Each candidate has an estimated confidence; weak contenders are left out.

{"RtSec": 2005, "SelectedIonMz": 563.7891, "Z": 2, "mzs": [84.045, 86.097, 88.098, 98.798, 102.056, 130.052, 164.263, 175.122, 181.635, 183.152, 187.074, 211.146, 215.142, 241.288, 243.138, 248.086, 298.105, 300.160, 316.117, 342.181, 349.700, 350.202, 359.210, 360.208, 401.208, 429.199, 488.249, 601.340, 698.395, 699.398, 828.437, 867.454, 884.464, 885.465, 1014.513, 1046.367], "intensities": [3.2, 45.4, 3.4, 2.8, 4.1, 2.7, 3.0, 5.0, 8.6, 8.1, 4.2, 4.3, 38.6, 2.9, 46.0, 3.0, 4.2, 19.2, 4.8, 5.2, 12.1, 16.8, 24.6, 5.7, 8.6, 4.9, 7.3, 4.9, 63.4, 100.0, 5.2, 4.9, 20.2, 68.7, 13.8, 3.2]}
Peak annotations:
175.122  y1+
359.210  y3+
488.249  y4+
601.340  y5+
698.395  y6+
349.700  y6++
884.464  y8+
243.138  b2+
300.160  b3+
429.199  b4+
342.181  y3-NH3+
215.142  a2+
401.208  a4+
183.152  int PI-CO
187.074  int EG
211.146  int PI
316.117  int EGE
84.045  imm E-H2O
86.097  imm L/I
102.056  imm E
Suggested sequence: IEGEPIEPSR
Certainty: firm
Other possibilities: none
Formula: C48H79N13O18
Monoisotopic mass: 1125.5666 Da
Error: -2.6 ppm
Intensity explained: 57%
Bonds covered: 7 of 9
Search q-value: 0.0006
Observed mass: 1125.564 Da
Order not shown by the fragments: I1-E2, P8-S9

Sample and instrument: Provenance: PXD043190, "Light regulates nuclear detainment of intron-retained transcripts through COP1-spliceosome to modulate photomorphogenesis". Source species: Arabidopsis thaliana. Enzymatic digestion was performed using trypsin. How were the spectra acquired? On Orbitrap Fusion, using HCD.